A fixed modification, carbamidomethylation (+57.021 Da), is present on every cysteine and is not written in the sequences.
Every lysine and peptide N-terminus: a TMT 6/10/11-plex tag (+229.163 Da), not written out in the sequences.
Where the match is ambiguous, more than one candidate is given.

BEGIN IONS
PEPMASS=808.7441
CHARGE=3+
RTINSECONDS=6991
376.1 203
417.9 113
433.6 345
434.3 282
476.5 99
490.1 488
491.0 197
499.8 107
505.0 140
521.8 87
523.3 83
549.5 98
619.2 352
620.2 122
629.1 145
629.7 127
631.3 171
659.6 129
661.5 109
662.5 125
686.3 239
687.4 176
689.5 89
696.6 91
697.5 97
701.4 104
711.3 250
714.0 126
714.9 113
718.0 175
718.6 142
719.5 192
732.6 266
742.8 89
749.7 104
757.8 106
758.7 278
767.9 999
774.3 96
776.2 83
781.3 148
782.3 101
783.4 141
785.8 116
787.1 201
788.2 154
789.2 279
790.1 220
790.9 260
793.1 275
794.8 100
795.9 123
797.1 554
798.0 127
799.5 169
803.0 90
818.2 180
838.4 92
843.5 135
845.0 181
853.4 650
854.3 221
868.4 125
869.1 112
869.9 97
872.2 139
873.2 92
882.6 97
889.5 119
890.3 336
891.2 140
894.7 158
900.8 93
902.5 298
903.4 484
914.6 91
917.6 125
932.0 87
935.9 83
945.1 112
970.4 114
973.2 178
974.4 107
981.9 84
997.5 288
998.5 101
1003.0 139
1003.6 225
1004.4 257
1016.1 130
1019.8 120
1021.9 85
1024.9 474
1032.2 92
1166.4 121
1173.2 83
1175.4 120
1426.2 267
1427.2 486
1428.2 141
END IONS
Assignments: no ion series assigned
Peptide candidates: none found
Precursor neutral mass: 2423.210 Da

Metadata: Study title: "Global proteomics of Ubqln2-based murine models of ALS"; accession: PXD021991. The study covers Homo sapiens and Mus musculus. Protease: trypsin. Fragmented using CID. Expect fragment mass errors of up to 0.5 m/z.